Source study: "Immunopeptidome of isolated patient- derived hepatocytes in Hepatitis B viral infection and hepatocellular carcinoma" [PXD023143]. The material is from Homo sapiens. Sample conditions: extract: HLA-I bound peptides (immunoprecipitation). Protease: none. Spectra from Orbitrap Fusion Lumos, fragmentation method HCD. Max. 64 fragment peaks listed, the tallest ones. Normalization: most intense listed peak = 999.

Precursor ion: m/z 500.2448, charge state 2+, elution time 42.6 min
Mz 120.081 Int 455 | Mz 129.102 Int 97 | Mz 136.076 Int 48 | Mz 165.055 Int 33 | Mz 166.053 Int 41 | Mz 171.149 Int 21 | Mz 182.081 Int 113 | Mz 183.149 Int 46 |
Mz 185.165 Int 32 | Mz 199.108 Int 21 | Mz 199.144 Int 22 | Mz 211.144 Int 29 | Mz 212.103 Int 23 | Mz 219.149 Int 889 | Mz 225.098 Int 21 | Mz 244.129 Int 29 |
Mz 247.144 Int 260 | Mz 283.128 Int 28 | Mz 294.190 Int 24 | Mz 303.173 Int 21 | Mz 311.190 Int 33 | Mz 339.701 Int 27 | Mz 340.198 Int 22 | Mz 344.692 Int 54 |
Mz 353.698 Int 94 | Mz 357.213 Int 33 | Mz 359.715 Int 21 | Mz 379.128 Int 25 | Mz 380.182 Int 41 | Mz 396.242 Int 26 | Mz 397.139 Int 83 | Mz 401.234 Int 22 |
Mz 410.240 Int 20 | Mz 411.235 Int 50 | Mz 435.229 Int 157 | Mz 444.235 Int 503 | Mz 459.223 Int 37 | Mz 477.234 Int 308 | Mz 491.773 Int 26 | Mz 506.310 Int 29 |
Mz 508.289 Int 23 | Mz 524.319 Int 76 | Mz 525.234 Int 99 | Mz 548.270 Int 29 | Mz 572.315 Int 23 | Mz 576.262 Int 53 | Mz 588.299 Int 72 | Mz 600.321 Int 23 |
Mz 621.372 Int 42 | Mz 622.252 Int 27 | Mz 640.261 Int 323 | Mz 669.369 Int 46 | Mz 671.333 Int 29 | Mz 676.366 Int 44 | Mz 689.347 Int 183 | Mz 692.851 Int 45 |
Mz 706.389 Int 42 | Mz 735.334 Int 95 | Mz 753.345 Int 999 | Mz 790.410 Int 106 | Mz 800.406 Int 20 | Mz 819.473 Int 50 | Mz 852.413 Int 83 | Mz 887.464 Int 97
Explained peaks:
166.053 y1
397.139 y4
525.234 y5
640.261 y6
753.345 y7
852.413 y8
247.144 b2
379.128 y4-H2O
576.262 y6-CH4SO
622.252 y6-H2O
689.347 y7-CH4SO
735.334 y7-H2O
219.149 a2
244.129 int DK
357.213 int IDK
120.081 imm. F
Top hit: FVIDKSGSM[+15.9949] (0.99)
PTMs: oxidation on M9
Monoisotopic mass: 998.4743 Da
Cleavages seen: 6 of 8
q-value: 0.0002
Observed mass: 998.475 Da
Order not fixed by the main ion series: S6-S8
Likely interfering peptide: LPNKAPPTY (2+, m/z 500.78): y1 182.081, b2 211.144, y2 283.128, y3 380.182, y4 477.234, b5 524.319, y5 548.270, b6 621.372, y6 676.366, y7 790.410, b8 819.473, y8 887.464